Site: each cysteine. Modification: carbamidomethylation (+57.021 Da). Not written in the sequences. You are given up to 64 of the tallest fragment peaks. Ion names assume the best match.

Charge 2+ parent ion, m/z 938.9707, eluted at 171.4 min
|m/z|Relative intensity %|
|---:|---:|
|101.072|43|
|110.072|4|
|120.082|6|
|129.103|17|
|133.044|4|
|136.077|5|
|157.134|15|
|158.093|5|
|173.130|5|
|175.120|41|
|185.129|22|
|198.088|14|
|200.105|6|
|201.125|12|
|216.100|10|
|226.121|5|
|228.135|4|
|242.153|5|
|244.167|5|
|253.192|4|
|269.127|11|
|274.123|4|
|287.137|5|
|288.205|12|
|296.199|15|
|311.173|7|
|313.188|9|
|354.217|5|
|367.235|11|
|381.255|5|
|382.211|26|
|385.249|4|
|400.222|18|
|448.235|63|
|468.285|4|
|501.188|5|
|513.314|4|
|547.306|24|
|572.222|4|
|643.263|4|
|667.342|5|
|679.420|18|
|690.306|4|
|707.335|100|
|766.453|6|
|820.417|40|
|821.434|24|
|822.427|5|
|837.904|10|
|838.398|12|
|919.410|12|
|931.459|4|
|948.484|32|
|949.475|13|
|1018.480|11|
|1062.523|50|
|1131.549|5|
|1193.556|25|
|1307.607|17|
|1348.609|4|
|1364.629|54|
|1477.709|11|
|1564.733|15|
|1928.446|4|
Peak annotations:
ion	m/z
y5	707.335
y3	448.235
y11	1364.629
y8	1062.523
Q immonium	101.072
y1	175.120
y6	820.417
y7	948.484
b4-H2O	382.211
y9	1193.556
y4	547.306
b2	185.129
b4	400.222
y10	1307.607
y13	1564.733
a2	157.134
internal-QS-H2O	198.088
y14-NH3^2	838.398
y2	288.205
internal-SL	201.125
internal-AQS-H2O	269.127
y12	1477.709
internal-QS	216.100
y14-H2O^2	837.904
b3	313.188
internal-AQ	200.105
b7-NH3	667.342
y1-NH3	158.093
internal-SL-CO	173.130
internal-AQS	287.137
internal-QI	242.153
y5-NH3	690.306
C(cam) immonium	133.044
y7-NH3	931.459
internal-IC	274.123
Peptide matches:
- LAQSLGNMNQICVCIR, probability 99%
Calculated mass: 1875.9117 Da
Precursor error: +8.0 ppm
Matched intensity: 77%
Backbone bonds with an ion: 14 of 15
Protein's organism: Homo sapiens
Observed mass: 1875.927 Da
Order not fixed by the main ion series: L1-A2

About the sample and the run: The sample material stems from Homo sapiens. The sample: material: cell line; strain: OVCA433. Proteolysis was carried out with trypsin. Peptide fragmentation: HCD.